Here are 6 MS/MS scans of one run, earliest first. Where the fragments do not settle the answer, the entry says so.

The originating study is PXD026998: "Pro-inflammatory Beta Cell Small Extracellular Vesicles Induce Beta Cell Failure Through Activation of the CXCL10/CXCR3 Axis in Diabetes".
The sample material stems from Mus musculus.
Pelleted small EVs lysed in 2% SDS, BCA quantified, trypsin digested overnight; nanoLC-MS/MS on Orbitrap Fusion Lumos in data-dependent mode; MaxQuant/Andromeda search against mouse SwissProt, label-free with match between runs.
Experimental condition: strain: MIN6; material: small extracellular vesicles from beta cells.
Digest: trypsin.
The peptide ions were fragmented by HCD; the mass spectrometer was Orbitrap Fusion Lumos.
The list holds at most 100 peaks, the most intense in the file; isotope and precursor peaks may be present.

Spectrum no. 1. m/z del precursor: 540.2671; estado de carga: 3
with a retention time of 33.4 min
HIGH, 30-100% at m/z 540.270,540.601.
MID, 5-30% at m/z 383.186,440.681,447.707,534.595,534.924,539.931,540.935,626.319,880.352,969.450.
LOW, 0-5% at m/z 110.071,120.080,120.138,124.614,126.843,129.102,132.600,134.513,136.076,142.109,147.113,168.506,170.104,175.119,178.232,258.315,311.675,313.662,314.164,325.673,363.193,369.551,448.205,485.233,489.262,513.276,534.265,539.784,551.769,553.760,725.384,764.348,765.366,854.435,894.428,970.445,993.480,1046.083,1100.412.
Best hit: RN(deam)QLHDEVHQWR
Chance of being right: 70%
Alternatives: RNQ(deam)LHDEVHQWR (prob. 25%)
Positional isomers that this scan does not fully resolve.
Observed mass: 1617.779 Da
Peak annotations (best match): 175.12 = y1, 489.26 = y3, 626.32 = y4, 313.66 = y4²⁺, 725.38 = y5, 363.19 = y5²⁺, 854.44 = y6, 969.45 = y7, 485.23 = y7²⁺, 553.76 = y8²⁺, 513.28 = b4, 325.67 = b5²⁺, 765.37 = b6, 383.19 = b6²⁺, 447.71 = b7²⁺, 993.48 = b8, 534.27 = prec-H2O³⁺, 534.60 = prec-NH3³⁺, 540.27 = prec³⁺, 110.07 = imm(H), 314.16 = y4²⁺ M+1, 448.21 = b7²⁺ M+1, 534.92 = prec-NH3³⁺ M+1, 540.60 = prec³⁺ M+1, 540.94 = prec³⁺ M+2, 970.45 = y7 M+1

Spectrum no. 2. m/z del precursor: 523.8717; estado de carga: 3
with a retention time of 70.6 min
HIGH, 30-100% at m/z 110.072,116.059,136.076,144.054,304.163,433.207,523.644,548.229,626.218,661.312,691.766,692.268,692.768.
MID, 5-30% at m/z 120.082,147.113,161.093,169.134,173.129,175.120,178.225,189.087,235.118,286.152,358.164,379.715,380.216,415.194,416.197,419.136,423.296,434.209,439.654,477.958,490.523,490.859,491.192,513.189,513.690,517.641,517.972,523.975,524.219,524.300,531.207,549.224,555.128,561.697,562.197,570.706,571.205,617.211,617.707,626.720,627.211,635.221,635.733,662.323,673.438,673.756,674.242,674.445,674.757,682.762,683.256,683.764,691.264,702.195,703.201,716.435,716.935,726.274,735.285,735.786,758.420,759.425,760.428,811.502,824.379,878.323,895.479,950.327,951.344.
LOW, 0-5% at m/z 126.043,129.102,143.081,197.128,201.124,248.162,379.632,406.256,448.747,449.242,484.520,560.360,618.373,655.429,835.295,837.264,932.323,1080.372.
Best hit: TSLEDFYLDEER and an iron(III) ion in place of three protons (+52.911 Da), position not fixed by the fragments
Chance of being right: 90%
Observed mass: 1568.593 Da
Peak annotations: 175.12 = y1, 304.16 = y2, 433.21 = y3, 548.23 = y4, 661.31 = y5, 824.38 = y6, 691.26 = y10²⁺, 189.09 = b2, 286.15 = y2-H2O, 415.19 = y3-H2O, 531.21 = y4-NH3, 626.22 = y9-NH3²⁺, 682.76 = y10-NH3²⁺, 726.27 = y11-NH3²⁺, 161.09 = a2, 358.16 = int LDE, 120.08 = imm(F), 136.08 = imm(Y), 416.20 = y3-H2O M+1, 434.21 = y3 M+1, 626.72 = y9-NH3²⁺ M+1

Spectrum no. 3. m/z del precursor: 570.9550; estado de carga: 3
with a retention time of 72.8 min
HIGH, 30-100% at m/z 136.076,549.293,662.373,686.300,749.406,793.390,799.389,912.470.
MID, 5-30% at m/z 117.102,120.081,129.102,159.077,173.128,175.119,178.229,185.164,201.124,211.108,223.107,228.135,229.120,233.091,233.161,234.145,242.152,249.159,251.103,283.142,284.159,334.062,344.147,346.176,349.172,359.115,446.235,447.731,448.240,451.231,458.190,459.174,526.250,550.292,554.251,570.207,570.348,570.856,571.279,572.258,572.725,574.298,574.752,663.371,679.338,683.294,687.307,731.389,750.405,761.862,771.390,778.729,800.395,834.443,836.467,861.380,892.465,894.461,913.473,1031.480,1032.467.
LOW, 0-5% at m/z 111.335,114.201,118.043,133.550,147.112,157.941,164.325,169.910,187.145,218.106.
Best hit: VQN(deam)DIDIYSLTVDSK
Chance of being right: 95%
Explained intensity: 66%
Bonds covered: 11 of 14
Observed mass: 1709.843 Da
Peak annotations: 147.11 = y1, 234.15 = y2, 349.17 = y3, 448.24 = y4, 549.29 = y5, 662.37 = y6, 749.41 = y7, 912.47 = y8, 228.14 = b2, 458.19 = b4, 686.30 = b6, 799.39 = b7, 129.10 = y1-H2O, 731.39 = y7-H2O, 894.46 = y8-H2O, 447.73 = y8-H2O²⁺, 211.11 = b2-NH3, 554.25 = b5-NH3, 1031.48 = b9-H2O, 771.39 = a7, 173.13 = int SL-CO, 201.12 = int SL, 223.11 = int YS-CO, 229.12 = int DI, 233.09 = int YS-H2O, 251.10 = int YS, 344.15 = int N(deam)DI, 459.17 = int N(deam)DID, 136.08 = imm(Y), 550.29 = y5 M+1, 663.37 = y6 M+1, 687.31 = b6 M+1, 750.41 = y7 M+1, 800.40 = b7 M+1, 913.47 = y8 M+1

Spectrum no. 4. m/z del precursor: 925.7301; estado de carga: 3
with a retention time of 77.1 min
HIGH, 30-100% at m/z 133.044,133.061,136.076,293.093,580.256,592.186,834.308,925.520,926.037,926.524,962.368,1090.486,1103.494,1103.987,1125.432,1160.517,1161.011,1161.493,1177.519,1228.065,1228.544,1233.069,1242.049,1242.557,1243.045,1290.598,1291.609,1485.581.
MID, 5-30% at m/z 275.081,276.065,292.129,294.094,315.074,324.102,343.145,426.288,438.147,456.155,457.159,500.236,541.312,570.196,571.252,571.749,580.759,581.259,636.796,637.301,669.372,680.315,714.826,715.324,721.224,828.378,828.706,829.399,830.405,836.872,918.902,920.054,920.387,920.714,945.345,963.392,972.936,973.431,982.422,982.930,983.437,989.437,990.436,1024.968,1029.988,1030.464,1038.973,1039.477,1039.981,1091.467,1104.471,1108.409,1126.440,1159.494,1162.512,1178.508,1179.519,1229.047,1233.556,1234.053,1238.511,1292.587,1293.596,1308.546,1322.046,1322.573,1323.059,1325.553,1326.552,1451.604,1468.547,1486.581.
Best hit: RGIVDQC(cam)C(cam)TSIC(cam)SLYQLENYC(cam)N with a sodium ion in place of a proton (+21.982 Da); the site is not settled
Chance of being right: 90%
Observed mass: 2774.168 Da
Peak annotations: 133.06 = y1, 293.09 = y2, 456.16 = y3, 570.20 = y4, 721.22 = y5, 834.31 = y6, 962.37 = y7, 1125.43 = y8, 1238.51 = y9, 1325.55 = y10, 1485.58 = y11, 426.29 = b4, 541.31 = b5, 669.37 = b6, 829.40 = b7, 989.44 = b8, 1090.49 = b9, 1177.52 = b10, 1290.60 = b11, 1103.49 = b18²⁺, 1160.52 = b19²⁺, 1242.05 = b20²⁺, 275.08 = y2-H2O, 276.07 = y2-NH3, 438.15 = y3-H2O, 945.35 = y7-NH3, 1108.41 = y8-NH3, 1468.55 = y11-NH3, 1159.49 = b10-H2O, 580.26 = b10-H2O²⁺, 636.80 = b11-H2O²⁺, 920.05 = prec-NH3³⁺, 292.13 = int YQ, 324.10 = int YC(cam), 133.04 = imm(C(cam)), 136.08 = imm(Y), 294.09 = y2 M+1, 580.76 = b10-H2O²⁺ M+1, 581.26 = b10-H2O²⁺ M+2, 637.30 = b11-H2O²⁺ M+1, 830.41 = b7 M+1, 920.39 = prec-NH3³⁺ M+1, 920.71 = prec-NH3³⁺ M+2, 990.44 = b8 M+1, 1103.99 = b18²⁺ M+1, 1126.44 = y8 M+1, 1161.01 = b19²⁺ M+1, 1242.56 = b20²⁺ M+1, 1291.61 = b11 M+1, 1326.55 = y10 M+1, 1486.58 = y11 M+1

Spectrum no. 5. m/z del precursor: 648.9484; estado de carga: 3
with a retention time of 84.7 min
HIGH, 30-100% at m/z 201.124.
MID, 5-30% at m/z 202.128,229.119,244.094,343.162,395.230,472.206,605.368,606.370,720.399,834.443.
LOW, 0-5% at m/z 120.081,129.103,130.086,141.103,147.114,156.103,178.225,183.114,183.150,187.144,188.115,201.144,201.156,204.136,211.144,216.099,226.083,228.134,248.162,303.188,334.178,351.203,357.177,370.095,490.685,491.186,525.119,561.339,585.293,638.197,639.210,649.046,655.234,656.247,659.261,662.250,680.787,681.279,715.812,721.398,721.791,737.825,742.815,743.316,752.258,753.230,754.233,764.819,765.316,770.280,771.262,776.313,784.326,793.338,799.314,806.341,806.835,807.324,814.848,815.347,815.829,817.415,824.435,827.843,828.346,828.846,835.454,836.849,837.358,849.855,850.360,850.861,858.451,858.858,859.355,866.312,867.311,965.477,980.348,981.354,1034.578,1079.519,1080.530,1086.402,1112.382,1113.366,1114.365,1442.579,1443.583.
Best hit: DINEIDINMNDPLFTK with an iron(III) ion in place of three protons (+52.911 Da) (unlocalised)
Chance of being right: 90%
Observed mass: 1943.823 Da
Peak annotations: 147.11 = y1, 248.16 = y2, 395.23 = y3, 605.37 = y5, 303.19 = y5²⁺, 720.40 = y6, 834.44 = y7, 965.48 = y8, 1079.52 = y9, 680.79 = y11²⁺, 858.86 = y14²⁺, 229.12 = b2, 343.16 = b3, 472.21 = b4, 585.29 = b5, 753.23 = b6, 866.31 = b7, 980.35 = b8, 129.10 = y1-H2O, 130.09 = y1-NH3, 817.42 = y7-NH3, 793.34 = y13-NH3²⁺, 849.86 = y14-H2O²⁺, 850.36 = y14-NH3²⁺, 201.12 = a2, 183.15 = int PL-CO, 211.14 = int PL, 216.10 = int NE-CO, 226.08 = int NE-H2O, 228.13 = int IN, 244.09 = int NE, 357.18 = int INE, 525.12 = int NEID(fe), 120.08 = imm(F), 202.13 = a2 M+1, 606.37 = y5 M+1, 721.40 = y6 M+1, 754.23 = b6 M+1, 835.45 = y7 M+1, 850.86 = y14-NH3²⁺ M+1, 859.36 = y14²⁺ M+1, 867.31 = b7 M+1, 1080.53 = y9 M+1

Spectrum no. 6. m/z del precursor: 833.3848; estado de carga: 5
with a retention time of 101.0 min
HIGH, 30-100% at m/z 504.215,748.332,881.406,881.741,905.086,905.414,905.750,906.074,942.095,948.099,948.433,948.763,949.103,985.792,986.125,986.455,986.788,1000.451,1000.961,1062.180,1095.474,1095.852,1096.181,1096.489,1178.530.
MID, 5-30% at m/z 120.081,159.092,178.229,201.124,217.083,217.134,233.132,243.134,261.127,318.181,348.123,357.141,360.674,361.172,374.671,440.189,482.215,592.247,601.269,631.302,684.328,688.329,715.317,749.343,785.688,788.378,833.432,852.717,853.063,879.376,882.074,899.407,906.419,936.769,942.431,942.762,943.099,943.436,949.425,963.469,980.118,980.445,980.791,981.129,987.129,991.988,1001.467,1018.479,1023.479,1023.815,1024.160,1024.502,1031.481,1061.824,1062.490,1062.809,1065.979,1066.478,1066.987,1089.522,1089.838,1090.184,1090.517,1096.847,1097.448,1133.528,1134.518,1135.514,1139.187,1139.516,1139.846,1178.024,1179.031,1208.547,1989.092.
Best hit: M(ox)LDQPFMTDIIEASSISHMPQLIDIYSASWGPTDNGK plus a calcium ion in place of two protons (+37.947 Da), site not determined
Chance of being right: 90%
Observed mass: 4161.888 Da
Peak annotations: 318.18 = y3, 631.30 = y6, 688.33 = y7, 1000.45 = y18²⁺, 1065.98 = y19²⁺, 1134.52 = y20²⁺, 1178.02 = y21²⁺, 785.69 = y21³⁺, 881.41 = y24³⁺, 905.09 = y25³⁺, 948.10 = y26³⁺, 985.79 = y27³⁺, 1023.48 = y28³⁺, 1061.82 = y29³⁺, 1139.19 = y31³⁺, 261.13 = b2, 504.22 = b4, 601.27 = b5, 748.33 = b6, 879.38 = b7, 1095.47 = b9, 1208.55 = b10, 233.13 = a2, 348.12 = int MTD, 592.25 = int PFMTD, 120.08 = imm(F), 159.09 = imm(W), 881.74 = y24³⁺ M+1, 882.07 = y24³⁺ M+2, 905.41 = y25³⁺ M+1, 905.75 = y25³⁺ M+2, 948.43 = y26³⁺ M+1, 948.76 = y26³⁺ M+2, 949.10 = y26³⁺ M+3, 986.13 = y27³⁺ M+1, 986.46 = y27³⁺ M+2, 986.79 = y27³⁺ M+3, 1000.96 = y18²⁺ M+1, 1001.47 = y18²⁺ M+2, 1023.82 = y28³⁺ M+1, 1066.48 = y19²⁺ M+1, 1066.99 = y19²⁺ M+2, 1139.52 = y31³⁺ M+1, 1139.85 = y31³⁺ M+2, 1178.53 = y21²⁺ M+1, 1179.03 = y21²⁺ M+2